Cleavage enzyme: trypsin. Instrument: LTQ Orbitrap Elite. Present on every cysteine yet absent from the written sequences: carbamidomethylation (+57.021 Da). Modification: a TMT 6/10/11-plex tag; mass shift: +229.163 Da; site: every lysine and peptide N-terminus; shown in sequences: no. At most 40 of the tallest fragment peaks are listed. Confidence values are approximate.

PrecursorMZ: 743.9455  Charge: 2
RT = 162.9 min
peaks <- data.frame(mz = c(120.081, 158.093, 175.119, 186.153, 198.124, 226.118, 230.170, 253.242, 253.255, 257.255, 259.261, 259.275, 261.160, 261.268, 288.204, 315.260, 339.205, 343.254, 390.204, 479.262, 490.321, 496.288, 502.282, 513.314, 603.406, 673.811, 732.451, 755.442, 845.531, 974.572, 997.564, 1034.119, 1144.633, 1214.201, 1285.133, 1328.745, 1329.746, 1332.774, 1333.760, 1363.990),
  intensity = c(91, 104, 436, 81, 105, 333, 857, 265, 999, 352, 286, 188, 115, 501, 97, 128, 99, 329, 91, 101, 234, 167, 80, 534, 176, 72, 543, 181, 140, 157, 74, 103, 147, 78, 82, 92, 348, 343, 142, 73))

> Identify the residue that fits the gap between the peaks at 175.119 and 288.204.
The peaks are 113.085 apart, matching leucine or isoleucine (L/I) with residue mass 113.084.

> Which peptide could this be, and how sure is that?
LFLELEPQLR
Match confidence: confident

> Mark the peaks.
120.081 Imm-F
158.093 y1-NH3+
175.119 y1+
230.170 tag ion
288.204 y2+
315.260 a1+
339.205 internal-PQL
343.254 b1+
390.204 internal-FLE
490.321 b2+
496.288 y4-NH3+
513.314 y4+
603.406 b3+
732.451 b4+
755.442 y6+
845.531 b5+
974.572 b6+
997.564 y8+
1144.633 y9+